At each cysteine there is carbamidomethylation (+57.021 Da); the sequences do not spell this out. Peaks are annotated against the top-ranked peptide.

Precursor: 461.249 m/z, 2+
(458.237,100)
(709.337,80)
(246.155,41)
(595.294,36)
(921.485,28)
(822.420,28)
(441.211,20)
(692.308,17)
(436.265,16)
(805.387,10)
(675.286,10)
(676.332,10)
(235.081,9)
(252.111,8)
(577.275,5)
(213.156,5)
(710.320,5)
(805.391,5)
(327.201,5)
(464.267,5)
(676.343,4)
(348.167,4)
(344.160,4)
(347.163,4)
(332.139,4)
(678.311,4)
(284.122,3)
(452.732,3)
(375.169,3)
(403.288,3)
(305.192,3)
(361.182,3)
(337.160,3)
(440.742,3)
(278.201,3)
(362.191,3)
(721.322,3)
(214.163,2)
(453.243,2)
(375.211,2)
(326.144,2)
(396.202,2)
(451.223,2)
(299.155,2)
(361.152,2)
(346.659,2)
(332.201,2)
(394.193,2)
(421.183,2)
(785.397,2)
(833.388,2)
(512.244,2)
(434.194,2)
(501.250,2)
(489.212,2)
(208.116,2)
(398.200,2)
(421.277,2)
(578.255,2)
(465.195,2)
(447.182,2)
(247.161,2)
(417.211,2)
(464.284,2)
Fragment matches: 246.155 = y2 +AR | 361.182 = y3 +D | 458.237 = y4 +P | 595.294 = y5 +H | 709.337 = y6 +N | 822.420 = y7 +I | 213.156 = b2 +VI | 327.201 = b3 +N | 464.267 = b4 +H | 676.343 = b6 +PD | 344.160 = y3-17 | 441.211 = y4-17 | 577.275 = y5-18 | 692.308 = y6-17 | 346.659 = y6-17^2 | 805.391 = y7-17 | 436.265 = a4 | 452.732 = precursor-17^2 | 921.485 = precursor | 252.111 = internal-NH | 284.122 = internal-PDA | 421.183 = internal-HPDA
Sequences that fit:
  VINHPDAR [0.99]
PTMs: none | Chemical formula: C39H64N14O12 | Intensity explained: 76% | Cleavages seen: 6 of 7 | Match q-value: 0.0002 | Species: Caulobacter vibrioides | Observed mass: 920.483 Da | Specificity: one end was not made by the enzyme | Residues the ladder does not order: A7-R8

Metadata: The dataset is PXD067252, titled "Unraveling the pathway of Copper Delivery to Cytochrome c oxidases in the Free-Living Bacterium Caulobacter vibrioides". The sample derives from Caulobacter vibrioides NA1000. Recorded for this sample: strain: NA1000; material: whole cells. Proteins were proteolysed with trypsin. Data acquired on timsTOF Pro.